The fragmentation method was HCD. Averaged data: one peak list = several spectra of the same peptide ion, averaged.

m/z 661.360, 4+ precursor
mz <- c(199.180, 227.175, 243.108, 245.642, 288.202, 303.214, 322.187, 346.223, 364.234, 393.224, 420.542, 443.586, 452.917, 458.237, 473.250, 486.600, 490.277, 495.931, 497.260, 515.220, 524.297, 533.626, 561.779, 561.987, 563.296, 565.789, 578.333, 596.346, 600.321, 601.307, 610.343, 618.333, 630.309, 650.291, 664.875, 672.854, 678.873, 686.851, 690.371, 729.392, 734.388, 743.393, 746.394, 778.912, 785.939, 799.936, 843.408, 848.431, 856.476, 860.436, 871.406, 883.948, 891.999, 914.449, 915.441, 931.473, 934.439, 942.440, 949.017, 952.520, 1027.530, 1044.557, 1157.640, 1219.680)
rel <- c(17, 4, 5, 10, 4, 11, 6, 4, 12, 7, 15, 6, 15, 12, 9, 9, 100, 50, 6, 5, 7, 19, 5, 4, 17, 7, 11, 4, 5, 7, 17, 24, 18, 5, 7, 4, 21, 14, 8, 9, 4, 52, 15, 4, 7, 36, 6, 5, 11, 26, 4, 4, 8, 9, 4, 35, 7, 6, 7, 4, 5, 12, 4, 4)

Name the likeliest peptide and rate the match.
LIHGHTHRPAVHELIANQQPAFR
P(correct): 99%

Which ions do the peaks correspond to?
322.187 [y2 +FR], 393.224 [y3 +A], 490.277 [y4 +P], 245.642 [y4^2], 618.333 [y5 +Q], 746.394 [y6 +Q], 860.436 [y7 +N], 931.473 [y8 +A], 1044.557 [y9 +I], 1157.640 [y10 +L], 227.175 [b2 +LI], 364.234 [b3 +H], 952.520 [b8], 1219.680 [b11 +PAV], 610.343 [b11^2], 678.873 [b12^2 +H], 452.917 [b12^3], 743.393 [b13^2 +E], 495.931 [b13^3], 799.936 [b14^2 +L], 533.626 [b14^3], 856.476 [b15^2 +I], 891.999 [b16^2 +A], 949.017 [b17^2 +N], 473.250 [y4-NH3], 601.307 [y5-NH3], 843.408 [y7-NH3], 914.449 [y8-NH3], 1027.530 [y9-NH3], 346.223 [b3-H2O], 734.388 [b13-H2O^2], 199.180 [a2], 243.108 [NQ internal], 915.441 [y8-NH3 isotope]

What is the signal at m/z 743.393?
That's b13^2 at m/z 743.393, in other words the first 13 residues (LIHGHTHRPAVHE), charge 2+.

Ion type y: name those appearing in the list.
y2, y3, y4, y5, y6, y7, y8, y9 and y10.

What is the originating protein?
UDP-2,3-diacylglucosamine hydrolase (lpxH, P43341), residues 191 to 213.